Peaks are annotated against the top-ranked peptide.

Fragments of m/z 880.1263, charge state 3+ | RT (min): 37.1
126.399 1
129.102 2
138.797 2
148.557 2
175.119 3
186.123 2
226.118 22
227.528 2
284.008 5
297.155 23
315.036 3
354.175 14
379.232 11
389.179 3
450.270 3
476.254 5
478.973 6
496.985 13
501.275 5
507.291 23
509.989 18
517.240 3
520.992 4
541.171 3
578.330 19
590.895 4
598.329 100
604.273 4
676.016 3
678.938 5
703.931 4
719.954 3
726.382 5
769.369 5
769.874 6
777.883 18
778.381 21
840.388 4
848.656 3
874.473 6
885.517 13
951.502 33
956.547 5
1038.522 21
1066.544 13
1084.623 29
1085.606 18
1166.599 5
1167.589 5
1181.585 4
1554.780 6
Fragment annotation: 175.119: y(1), 501.275: y(4), 598.329: y(5), 726.382: y(6), 951.502: y(8), 476.254: y(8)^2, 1038.522: y(9), 1166.599: y(10), 1554.780: y(13), 777.883: y(13)^2, 1066.544: y(19)^2, 379.232: b(4), 507.291: b(5), 885.517: b(9), 956.547: b(10), 1084.623: b(11), 769.369: y(13)-NH3^2, 226.118: int. QP, 297.155: int. PAQ, 354.175: int. QPQ, 389.179: int. PQY, 450.270: int. PPALA, 517.240: int. QPQY, 578.330: int. PPALAQ, 604.273: int. PQYQS, 769.874: y(13)-NH3^2+i, 778.381: y(13)^2+i
Plausible peptides:
* PLPAQPPALAQPQYQSPQQPPQTR 0.99
Mods: none | Calculated monoisotopic mass: 2637.3663 Da | Error: -3.5 ppm | Backbone bonds with an ion: 12 of 23 | From protein: YTH domain-containing family protein 1 (YTHDF1, Q9BYJ9) | Precursor neutral mass: 2637.357 Da | Stretches of unproven order: P1-A4, P6-L9, P12-Y14, P17-Q18, P21-T23

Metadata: Species sampled: Homo sapiens. The fragments were produced by HCD.